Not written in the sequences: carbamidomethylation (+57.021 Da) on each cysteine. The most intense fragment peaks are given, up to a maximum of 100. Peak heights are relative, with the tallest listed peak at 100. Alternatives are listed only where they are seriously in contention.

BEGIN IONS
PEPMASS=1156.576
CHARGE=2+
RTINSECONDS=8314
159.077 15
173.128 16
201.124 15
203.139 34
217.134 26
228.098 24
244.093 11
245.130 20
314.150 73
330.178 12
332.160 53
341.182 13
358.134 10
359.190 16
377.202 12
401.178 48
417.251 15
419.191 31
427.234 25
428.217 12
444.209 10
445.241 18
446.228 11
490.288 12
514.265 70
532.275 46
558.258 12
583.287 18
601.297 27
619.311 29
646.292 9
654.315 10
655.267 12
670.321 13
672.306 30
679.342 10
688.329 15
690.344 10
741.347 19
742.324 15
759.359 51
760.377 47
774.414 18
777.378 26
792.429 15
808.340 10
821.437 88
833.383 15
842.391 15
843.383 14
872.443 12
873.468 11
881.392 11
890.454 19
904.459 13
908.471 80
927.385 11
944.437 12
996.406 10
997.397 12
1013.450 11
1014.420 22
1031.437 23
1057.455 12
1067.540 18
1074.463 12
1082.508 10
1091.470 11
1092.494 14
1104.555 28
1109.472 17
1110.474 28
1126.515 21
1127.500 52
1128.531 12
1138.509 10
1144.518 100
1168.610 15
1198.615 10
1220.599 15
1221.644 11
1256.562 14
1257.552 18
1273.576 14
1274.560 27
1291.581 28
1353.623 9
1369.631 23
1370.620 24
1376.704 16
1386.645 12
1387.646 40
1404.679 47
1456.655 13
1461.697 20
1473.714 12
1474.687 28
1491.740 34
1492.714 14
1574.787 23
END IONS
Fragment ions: 203.139 y2 +AL, 377.202 y4 +SS, 490.288 y5 +I, 821.437 y8 +PFS, 908.471 y9 +S, 1168.610 y11 +FI, 201.124 b2 +SL, 444.209 b4 +NE, 558.258 b5 +N, 672.306 b6 +N, 1031.437 b10, 1144.518 b11 +I, 1291.581 b12 +F, 1404.679 b13 +I, 359.190 y4-H2O, 890.454 y9-H2O, 655.267 b6-NH3, 1014.420 b10-NH3, 1126.515 b11-H2O, 1127.500 b11-NH3, 1273.576 b12-H2O, 1274.560 b12-NH3, 1386.645 b13-H2O, 1387.646 b13-NH3, 1473.714 b14-H2O, 1474.687 b14-NH3, 173.128 a2, 314.150 SPF-H2O internal, 332.160 SPF internal, 358.134 NEN internal, 419.191 SPFS internal, 445.241 FISP internal, 532.275 PFSIS internal, 619.311 PFSISS internal
Proposed peptide: SLNENNSTGNIFISPFSISSAL (very high, 99%)
Mods: none
Explained intensity: 47%
Bonds covered: 12 of 21
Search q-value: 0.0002
From protein: Leukocyte elastase inhibitor (Serpinb1, G3GWX6)
Protein positions: 18-39
Cleavage: one end was not made by the enzyme

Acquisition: Sample source (organism): Cricetulus griseus. Experimental condition: strain: CHO-K1 (monoclonal antibody producing); material: cells; medium: SFM-II; treatment: 37 °C (no shift). Protease for the digest: trypsin. Measured on Orbitrap Eclipse (HCD).